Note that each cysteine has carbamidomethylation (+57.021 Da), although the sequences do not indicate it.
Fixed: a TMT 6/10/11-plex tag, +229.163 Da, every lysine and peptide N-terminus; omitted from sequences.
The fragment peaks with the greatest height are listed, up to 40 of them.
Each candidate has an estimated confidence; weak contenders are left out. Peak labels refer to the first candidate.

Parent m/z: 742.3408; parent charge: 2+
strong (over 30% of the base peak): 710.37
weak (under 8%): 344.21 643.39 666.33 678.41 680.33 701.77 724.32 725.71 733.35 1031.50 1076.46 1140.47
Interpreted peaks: 710.37 -> y5; 1140.47 -> y9; 344.21 -> b1 +N; 643.39 -> b4 +PAM; 1031.50 -> b7 +MQE; 733.35 -> parent-H2O++
Shortlist:
- NPAMMQEM[Oxidation]MR - 0.45
- NPAMMQEMM[Oxidation]R - 0.40
These differ only in where the modification sits.
Measured neutral mass: 1482.667 Da

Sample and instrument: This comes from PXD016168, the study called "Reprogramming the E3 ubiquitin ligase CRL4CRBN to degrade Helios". Species sampled: Homo sapiens. Sample conditions: run type: fraction series; strain: Jurkat; material: cells; health: T-cell acute lymphoblastic leukemia cell line; time: 4 hours; tmt channels: vehicle (DMSO) x3, ALV1 1 µM, ALV2 1 µM; fraction: 7. Enzyme used for proteolysis: trypsin. Instrument used: Orbitrap Fusion Lumos. Fragmentation used: CID. Fragment m/z values are accurate only to about 0.5.